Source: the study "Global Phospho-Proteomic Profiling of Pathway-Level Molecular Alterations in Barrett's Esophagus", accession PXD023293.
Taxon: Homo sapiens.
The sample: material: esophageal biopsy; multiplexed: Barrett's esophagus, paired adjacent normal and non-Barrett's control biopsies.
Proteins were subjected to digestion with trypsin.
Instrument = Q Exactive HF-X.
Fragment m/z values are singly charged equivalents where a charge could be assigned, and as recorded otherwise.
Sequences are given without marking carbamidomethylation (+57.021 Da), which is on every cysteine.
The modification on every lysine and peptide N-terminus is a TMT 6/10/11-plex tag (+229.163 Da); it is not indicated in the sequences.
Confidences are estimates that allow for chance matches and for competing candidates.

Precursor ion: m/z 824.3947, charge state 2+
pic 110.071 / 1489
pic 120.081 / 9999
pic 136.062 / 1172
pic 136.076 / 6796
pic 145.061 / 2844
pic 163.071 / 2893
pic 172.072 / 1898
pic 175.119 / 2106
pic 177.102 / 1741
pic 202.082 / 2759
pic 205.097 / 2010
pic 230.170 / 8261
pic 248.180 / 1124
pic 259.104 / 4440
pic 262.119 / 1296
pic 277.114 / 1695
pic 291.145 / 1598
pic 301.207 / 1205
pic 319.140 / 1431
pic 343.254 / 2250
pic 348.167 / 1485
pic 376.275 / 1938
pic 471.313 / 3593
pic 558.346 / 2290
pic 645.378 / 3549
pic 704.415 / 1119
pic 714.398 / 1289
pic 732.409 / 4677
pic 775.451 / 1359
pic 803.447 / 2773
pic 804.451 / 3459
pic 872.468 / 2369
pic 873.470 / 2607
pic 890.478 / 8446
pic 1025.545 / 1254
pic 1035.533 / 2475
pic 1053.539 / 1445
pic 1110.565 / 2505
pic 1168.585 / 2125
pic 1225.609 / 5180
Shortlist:
  LQSSSASYGGGFGGGS, very high, 99%
Chemical formula: C67[13C]4H107N18[15N]O26
Explained intensity: 80%
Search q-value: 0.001
Protein: Keratin, type I cytoskeletal 13 (KRT13, P13646)
Neutral mass: 1646.775 Da
Termini: one end was not made by the enzyme
Order taken from the database: G10-F12, G15-S16
Explained peaks: imm(F) 120.081, imm(Y) 136.076, y2-18 145.061, y2 163.071, int. GGG 172.072, int. GF-28 177.102, y3-18 202.082, int. GF 205.097, whole tag 230.170, y4-18 259.104, int. GGF 262.119, y4 277.114, int. GGGF 319.140, b1 343.254, b2 471.313, b3 558.346, b4 645.378, a5 704.415, b5-18 714.398, b5 732.409, a6 775.451, b6 803.447, b7-18 872.468, b7-18 iso1 873.470, b7 890.478, a8 1025.545, b8-18 1035.533, b8 1053.539, b9 1110.565